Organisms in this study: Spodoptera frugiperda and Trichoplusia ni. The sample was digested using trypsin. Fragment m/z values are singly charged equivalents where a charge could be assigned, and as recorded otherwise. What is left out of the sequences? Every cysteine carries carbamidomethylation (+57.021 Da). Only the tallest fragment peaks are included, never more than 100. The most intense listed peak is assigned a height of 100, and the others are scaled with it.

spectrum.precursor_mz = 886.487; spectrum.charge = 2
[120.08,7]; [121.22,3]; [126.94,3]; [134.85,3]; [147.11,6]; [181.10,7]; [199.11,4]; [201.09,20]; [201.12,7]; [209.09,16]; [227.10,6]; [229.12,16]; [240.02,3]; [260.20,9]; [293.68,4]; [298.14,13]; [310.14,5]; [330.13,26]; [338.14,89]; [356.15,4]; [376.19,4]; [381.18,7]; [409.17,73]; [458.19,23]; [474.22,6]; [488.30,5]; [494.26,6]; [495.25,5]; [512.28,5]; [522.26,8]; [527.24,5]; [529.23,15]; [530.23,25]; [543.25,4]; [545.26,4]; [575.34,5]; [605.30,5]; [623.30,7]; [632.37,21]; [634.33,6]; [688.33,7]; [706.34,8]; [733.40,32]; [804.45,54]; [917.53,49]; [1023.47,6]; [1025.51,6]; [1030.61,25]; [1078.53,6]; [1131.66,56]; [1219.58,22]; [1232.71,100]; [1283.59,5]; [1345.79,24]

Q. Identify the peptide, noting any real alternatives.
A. EPEALTTLLATGSLDLK (near certain)

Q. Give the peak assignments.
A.
| m/z | ion |
|---|---|
| 147.11 | y1+ |
| 199.11 | a2+ |
| 201.09 | internal EA |
| 201.12 | internal SL |
| 209.09 | b2-H2O+ |
| 227.10 | b2+ |
| 229.12 | internal LD |
| 260.20 | y2+ |
| 298.14 | internal PEA |
| 338.14 | b3-H2O+ |
| 356.15 | b3+ |
| 409.17 | b4-H2O+ |
| 488.30 | y4+ |
| 522.26 | b5-H2O+ |
| 575.34 | y5+ |
| 623.30 | b6-H2O+ |
| 632.37 | y6+ |
| 733.40 | y7+ |
| 804.45 | y8+ |
| 917.53 | y9+ |
| 1030.61 | y10+ |
| 1131.66 | y11+ |
| 1232.71 | y12+ |
| 1345.79 | y13+ |